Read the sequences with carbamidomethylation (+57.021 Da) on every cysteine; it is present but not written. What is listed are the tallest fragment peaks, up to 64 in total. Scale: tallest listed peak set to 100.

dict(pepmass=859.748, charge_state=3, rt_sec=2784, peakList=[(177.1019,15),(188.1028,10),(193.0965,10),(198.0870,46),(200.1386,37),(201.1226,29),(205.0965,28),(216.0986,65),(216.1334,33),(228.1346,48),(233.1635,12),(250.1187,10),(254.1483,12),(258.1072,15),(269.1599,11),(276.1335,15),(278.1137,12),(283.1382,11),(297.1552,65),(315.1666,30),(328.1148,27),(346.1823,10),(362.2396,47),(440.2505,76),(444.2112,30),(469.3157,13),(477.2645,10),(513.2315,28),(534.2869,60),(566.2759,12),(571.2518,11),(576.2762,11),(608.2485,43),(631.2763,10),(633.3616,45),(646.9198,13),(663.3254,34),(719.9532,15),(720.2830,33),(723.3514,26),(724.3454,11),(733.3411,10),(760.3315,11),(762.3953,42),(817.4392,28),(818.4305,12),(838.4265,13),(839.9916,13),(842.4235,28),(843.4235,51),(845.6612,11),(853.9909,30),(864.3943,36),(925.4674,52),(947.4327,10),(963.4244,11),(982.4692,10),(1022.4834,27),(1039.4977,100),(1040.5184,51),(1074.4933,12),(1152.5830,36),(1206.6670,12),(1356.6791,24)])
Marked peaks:
362.2396 → y3
477.2645 → y4
534.2869 → y5
633.3616 → y6
762.3953 → y7
925.4674 → y8
1039.4977 → y9
1152.5830 → y10
1356.6791 → y12
216.0986 → b2
315.1666 → b3
444.2112 → b4
1074.4933 → b9
1022.4834 → b17²⁺
198.0870 → b2-H2O
297.1552 → b3-H2O
631.2763 → b11-NH3²⁺
188.1028 → a2
177.1019 → FG-CO internal
200.1386 → IN-CO internal
201.1226 → TV internal
205.0965 → FG internal
216.1334 → SK internal
228.1346 → IN internal
250.1187 → NY-CO internal
276.1335 → QF internal
278.1137 → NY internal
Possible peptides: {"[Carbamyl]-ATVECVKDQFGFINYEVGDSKK": "99%"}
Molecular formula: C113H173N29O38S | Intensity explained: 55% | Backbone bonds with an ion: 13 of 21 | Protein: Cold shock domain-containing protein E1 (CSDE1, O75534) | Protein positions: 676-697 | Protein's organism: Homo sapiens | Residues the ladder does not order: A1-T2, C5-Q9, G11-F12, S20-K22

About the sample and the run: Sample origin: Homo sapiens. Conditions of this sample: material: lung tissue; clinical group: lung squamous cell carcinoma tumor; method: label-free LC-MS/MS, Q Exactive, basic reversed-phase fractionation; fraction: bRPLC fraction 01. Enzyme used for proteolysis: trypsin. Acquired with HCD fragmentation.